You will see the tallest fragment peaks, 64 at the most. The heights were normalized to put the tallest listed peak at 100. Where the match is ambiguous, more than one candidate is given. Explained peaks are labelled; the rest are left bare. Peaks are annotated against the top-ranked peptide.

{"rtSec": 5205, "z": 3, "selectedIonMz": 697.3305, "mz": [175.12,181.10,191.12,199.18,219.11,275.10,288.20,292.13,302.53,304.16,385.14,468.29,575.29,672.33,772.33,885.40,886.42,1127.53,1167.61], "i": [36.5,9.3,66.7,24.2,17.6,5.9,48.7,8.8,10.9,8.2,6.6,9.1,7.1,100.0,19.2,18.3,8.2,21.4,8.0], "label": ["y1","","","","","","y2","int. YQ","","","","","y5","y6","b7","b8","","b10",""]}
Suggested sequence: DDVSFHALLEYQPGDDLR
Confidence: fairly confident, 90%
PTMs: none; Chemical formula: C92H136N24O32; Theoretical neutral mass: 2088.9752 Da; Share of listed intensity explained: 60%; Bonds covered: 7 of 17

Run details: Sampled organism(s): Microbacterium sp. The sample: strain: HG3. Digestion enzyme: trypsin. The experiment used Q Exactive HF as its mass spectrometer.